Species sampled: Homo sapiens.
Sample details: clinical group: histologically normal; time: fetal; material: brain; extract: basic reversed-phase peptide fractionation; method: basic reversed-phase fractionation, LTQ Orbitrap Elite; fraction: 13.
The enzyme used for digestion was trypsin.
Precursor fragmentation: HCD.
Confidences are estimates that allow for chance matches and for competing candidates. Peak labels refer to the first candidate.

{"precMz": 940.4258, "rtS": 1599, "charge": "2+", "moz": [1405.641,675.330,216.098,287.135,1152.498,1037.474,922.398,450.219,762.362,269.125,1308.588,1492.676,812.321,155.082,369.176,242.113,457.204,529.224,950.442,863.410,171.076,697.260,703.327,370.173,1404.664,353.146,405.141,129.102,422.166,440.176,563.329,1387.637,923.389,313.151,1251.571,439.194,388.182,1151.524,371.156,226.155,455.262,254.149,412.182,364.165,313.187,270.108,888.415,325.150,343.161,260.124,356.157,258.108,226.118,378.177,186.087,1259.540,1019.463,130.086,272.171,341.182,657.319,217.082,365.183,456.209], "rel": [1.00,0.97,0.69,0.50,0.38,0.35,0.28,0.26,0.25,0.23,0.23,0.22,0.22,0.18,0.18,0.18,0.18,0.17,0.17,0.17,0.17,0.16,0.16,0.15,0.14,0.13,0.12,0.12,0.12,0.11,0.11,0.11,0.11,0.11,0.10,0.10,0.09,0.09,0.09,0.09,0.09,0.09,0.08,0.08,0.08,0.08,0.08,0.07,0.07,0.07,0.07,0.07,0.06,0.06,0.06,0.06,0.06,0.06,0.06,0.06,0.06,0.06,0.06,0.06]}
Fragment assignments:
- 450.219: y4
- 675.330: y6
- 762.362: y7
- 863.410: y8
- 950.442: y9
- 1037.474: y10
- 1152.498: y11
- 1251.571: y12
- 1308.588: y13
- 1405.641: y14
- 703.327: y14^2+
- 1492.676: y15
- 216.098: b2
- 287.135: b3
- 388.182: b4
- 129.102: y1-18
- 130.086: y1-17
- 657.319: y6-18
- 1019.463: y10-18
- 1387.637: y14-18
- 269.125: b3-18
- 270.108: b3-17
- 370.173: b4-18
- 371.156: b4-17
- 457.204: b5-18
- 155.082: PG internal
- 186.087: NA internal
- 217.082: TD internal
- 226.118: PQ internal
- 242.113: SPG internal
- 254.149: PGV internal
- 260.124: ATS internal
- 313.151: SPQ internal
- 341.182: SPGV internal
- 343.161: TSPG internal
- 369.176: PGVN[Deamidated] internal
- 456.209: PGVN[Deamidated]S internal
- 529.224: PQSTD internal
Best hit: TNATSPGVN[Deamidated]SSTSPQSTDK (0.99)
Elemental formula: C74H122N22O35
Calculated mass: 1878.8443 Da
Protein match: SLIT-ROBO Rho GTPase-activating protein 2 (SRGAP2, O75044)
Protein positions: 1049-1067
Species: Homo sapiens
Neutral mass: 1878.837 Da